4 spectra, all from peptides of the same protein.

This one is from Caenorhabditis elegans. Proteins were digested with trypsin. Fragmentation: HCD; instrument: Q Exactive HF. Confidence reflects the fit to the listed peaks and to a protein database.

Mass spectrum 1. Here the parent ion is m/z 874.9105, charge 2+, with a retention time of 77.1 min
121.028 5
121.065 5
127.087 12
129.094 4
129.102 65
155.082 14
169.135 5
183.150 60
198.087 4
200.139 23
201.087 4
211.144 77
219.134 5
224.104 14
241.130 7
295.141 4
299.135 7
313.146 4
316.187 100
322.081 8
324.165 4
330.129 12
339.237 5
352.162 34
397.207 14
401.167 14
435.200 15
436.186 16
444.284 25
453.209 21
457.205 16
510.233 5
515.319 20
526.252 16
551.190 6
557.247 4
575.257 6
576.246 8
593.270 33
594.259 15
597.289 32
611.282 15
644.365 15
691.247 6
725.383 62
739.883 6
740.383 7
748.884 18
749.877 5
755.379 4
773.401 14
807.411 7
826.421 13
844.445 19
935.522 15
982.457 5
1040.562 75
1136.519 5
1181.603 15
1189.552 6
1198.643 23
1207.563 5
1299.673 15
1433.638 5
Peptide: GPS(ph)QTGTPVAEEAKPIS
Certainty: 0.99
Other candidates: none found
Assigned peaks:
ion	m/z
a2	127.087
b2	155.082
PI-CO internal	183.150
AK internal	200.139
AE internal	201.087
PI internal	211.144
y2	219.134
b3-H3PO4	224.104
y3	316.187
b3	322.081
AEE internal	330.129
KPI internal	339.237
b4-H3PO4	352.162
PVAE internal	397.207
AEEA internal	401.167
y4	444.284
b5-H3PO4	453.209
b6-H3PO4	510.233
y5	515.319
PVAEE internal	526.252
b5	551.190
PVAEEA internal	597.289
b7-H3PO4	611.282
y6	644.365
b7-H2O	691.247
y15-H3PO4++	748.884
y7	773.401
b9-H3PO4	807.411
y8-H2O	826.421
y8	844.445
y10	1040.562
b12-H3PO4	1136.519
y12-NH3	1181.603
y12	1198.643
b13-H3PO4	1207.563
y13	1299.673
b14	1433.638

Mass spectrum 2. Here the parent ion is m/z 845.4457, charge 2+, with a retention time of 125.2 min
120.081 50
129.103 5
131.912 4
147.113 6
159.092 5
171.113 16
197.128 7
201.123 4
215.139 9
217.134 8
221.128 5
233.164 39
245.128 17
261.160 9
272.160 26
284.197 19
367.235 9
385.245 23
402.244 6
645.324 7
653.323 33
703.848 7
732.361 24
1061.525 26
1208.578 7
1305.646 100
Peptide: LGLTPFSELSQDINR
Certainty: 0.99
Other candidates: none found
Assigned peaks:
ion	m/z
immonium F	120.081
b2	171.113
LT-H2O internal	197.128
LS internal	201.123
LT internal	215.139
PF-CO internal	217.134
PF internal	245.128
GLT internal	272.160
b3	284.197
b4-H2O	367.235
b4	385.245
y3	402.244
y5	645.324
y11++	653.323
y12++	703.848
y6	732.361
y9	1061.525
y10	1208.578
y11	1305.646

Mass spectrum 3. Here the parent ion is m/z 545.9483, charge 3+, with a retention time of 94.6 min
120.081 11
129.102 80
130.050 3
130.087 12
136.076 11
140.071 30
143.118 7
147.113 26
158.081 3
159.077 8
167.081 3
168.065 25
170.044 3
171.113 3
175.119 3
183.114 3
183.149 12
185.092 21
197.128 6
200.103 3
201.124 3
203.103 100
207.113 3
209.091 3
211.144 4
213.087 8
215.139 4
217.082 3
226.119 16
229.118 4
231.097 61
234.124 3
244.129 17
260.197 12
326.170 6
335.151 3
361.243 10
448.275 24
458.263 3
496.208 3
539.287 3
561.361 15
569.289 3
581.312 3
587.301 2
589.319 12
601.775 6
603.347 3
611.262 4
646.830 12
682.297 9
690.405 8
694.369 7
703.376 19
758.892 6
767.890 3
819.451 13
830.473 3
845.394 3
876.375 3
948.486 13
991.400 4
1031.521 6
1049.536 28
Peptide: TELDKTEEEISTLK
Certainty: 0.99
Other candidates: none found
Assigned peaks:
ion	m/z
y1-H2O	129.102
y1-NH3	130.087
y1	147.113
IS-H2O internal	183.114
TL-H2O internal	197.128
IS internal	201.124
a2	203.103
b2-H2O	213.087
TL internal	215.139
LD internal	229.118
b2	231.097
DK internal	244.129
y2	260.197
b3-H2O	326.170
y3	361.243
y4	448.275
LDKT internal	458.263
y5	561.361
b5-H2O	569.289
b5	587.301
y10++	589.319
y11++	646.830
y6	690.405
y12-H2O++	694.369
y12++	703.376
y13-H2O++	758.892
y13++	767.890
y7	819.451
y8	948.486
y9-H2O	1031.521
y9	1049.536

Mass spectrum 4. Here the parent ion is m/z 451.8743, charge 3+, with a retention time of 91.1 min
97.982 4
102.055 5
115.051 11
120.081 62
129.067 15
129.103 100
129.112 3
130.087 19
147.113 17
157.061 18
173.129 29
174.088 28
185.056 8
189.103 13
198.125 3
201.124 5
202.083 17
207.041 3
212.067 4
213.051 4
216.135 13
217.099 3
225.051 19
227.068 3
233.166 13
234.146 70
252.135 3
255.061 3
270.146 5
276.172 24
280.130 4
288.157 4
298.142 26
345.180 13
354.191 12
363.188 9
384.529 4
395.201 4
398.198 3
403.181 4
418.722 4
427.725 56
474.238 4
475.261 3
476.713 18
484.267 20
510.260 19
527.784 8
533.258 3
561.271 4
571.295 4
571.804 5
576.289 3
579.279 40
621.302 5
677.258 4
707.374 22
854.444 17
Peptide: NSSLFKS(ph)FESK
Certainty: 0.99
Other candidates: none found
Assigned peaks:
ion	m/z
immonium E	102.055
immonium F	120.081
y1-H2O	129.103
y1-NH3	130.087
y1	147.113
SL-CO internal	173.129
a2	174.088
b2-NH3	185.056
SL internal	201.124
b2	202.083
y2-H2O	216.135
y2	234.146
SSL-H2O internal	270.146
FK internal	276.172
SSL internal	288.157
y3-H2O	345.180
y6-H3PO4++	354.191
y3	363.188
y6++	403.181
y7-H3PO4++	427.725
y7++	476.713
y8-H3PO4++	484.267
y4	510.260
y9-H3PO4++	527.784
y8++	533.258
y10-H3PO4++	571.295
y5-H3PO4	579.279
y5	677.258
y6-H3PO4	707.374
y7-H3PO4	854.444

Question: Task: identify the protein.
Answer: Uncharacterized protein F13E6.1 (F13E6.1, P55326).

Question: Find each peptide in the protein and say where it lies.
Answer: TELDKTEEEISTLK (66-79), LGLTPFSELSQDINR (96-110), NSSLFKSFESK (144-154), GPSQTGTPVAEEAKPIS (179-195).

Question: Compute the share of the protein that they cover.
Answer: 29% coverage, from 57 of 195 residues.